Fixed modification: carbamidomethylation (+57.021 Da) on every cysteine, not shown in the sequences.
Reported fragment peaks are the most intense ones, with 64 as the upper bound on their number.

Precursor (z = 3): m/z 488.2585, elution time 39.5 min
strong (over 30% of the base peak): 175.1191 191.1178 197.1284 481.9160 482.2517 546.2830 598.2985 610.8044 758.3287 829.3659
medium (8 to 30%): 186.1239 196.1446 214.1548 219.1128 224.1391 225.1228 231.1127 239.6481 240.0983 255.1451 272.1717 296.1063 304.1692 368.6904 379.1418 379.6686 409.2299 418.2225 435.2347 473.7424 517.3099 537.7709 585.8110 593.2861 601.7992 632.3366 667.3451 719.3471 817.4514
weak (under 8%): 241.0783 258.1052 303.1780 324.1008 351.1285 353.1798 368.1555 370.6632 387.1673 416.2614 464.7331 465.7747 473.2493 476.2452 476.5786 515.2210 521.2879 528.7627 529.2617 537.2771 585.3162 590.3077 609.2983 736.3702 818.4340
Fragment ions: 175.1191: y1; 303.1780: y2; 387.1673: b3-NH3; 409.2299: y7^2+; 416.2614: y3; 464.7331: b8-H2O^2+; 465.7747: y8^2+; 482.2517: prec-H2O^3+; 515.2210: b4-H2O; 517.3099: y4; 521.2879: y9-H2O^2+; 585.3162: y10-H2O^2+; 585.8110: y10-NH3^2+; 632.3366: y5; 817.4514: y7
Top hit: QFQELGKDTLQR (strong)
Calculated monoisotopic mass: 1461.7576 Da
Share of listed intensity explained: 21%
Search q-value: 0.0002
Protein match: Afamin (Afm, O89020)
Order not fixed by the main ion series: Q1-E4, G6-K7
Another precursor seems to contribute: FACYYPR [z=2] - 219.1128: b2; 272.1717: y2; 379.1418: b3; 435.2347: y3; 598.2985: y4; 758.3287: y5; 829.3659: y6

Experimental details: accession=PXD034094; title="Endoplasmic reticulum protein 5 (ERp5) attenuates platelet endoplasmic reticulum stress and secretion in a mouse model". The sample derives from Mus musculus. Sample details: genotype: wild type; material: platelet releasate; treatment: thrombin 0.5 U/ml; time: 5 min; sex: male. Digested with trypsin. For these measurements the instrument was Q Exactive HF and fragmentation was done by HCD.